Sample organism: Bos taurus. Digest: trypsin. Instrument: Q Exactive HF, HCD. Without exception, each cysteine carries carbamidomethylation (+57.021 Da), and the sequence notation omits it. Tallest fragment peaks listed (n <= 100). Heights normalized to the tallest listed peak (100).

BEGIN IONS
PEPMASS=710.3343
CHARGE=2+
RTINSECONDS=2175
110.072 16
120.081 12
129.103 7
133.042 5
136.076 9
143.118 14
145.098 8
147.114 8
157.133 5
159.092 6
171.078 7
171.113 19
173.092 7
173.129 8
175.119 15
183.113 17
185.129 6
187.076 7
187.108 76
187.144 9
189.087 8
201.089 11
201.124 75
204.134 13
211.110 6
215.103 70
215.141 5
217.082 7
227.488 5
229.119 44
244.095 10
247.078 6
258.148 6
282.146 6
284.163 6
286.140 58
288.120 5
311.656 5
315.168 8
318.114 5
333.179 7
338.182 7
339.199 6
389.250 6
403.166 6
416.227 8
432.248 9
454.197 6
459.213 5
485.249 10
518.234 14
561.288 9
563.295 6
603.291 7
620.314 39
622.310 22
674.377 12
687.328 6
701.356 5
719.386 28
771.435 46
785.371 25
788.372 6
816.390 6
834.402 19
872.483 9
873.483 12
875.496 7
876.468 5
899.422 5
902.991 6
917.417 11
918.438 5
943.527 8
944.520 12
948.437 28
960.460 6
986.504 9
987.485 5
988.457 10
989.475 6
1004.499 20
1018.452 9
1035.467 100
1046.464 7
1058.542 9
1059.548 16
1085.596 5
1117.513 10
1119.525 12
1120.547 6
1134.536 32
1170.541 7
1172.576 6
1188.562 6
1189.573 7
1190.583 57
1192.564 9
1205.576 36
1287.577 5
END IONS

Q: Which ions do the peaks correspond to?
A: 1035.47 is y7, 187.11 is a2, 215.10 is b2, 286.14 is b3, 1205.58 is y9, 1134.54 is y8, 948.44 is y6, 785.37 is y5, 622.31 is y4, 171.11 is VA internal, 110.07 is immonium H, 175.12 is y1, 518.23 is y7^2+, 143.12 is VA-CO internal, 120.08 is immonium F, 917.42 is b8-H2O, 485.25 is y3, 1117.51 is y8-NH3, 136.08 is immonium Y, 603.29 is y9^2+, 338.18 is y2, 258.15 is a3, 459.21 is b8-H2O^2+

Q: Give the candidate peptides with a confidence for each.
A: DVAVSYYHFYR
Confidence: almost certain, 99%
Further peaks fit a co-eluting peptide: EVADGLCLEVEGK/2 at m/z 709.84, with 147.11 is y1, 204.13 is y2, 229.12 is b2, 333.18 is y3, 432.25 is y4, 561.29 is y5, 674.38 is y6, 834.40 is y7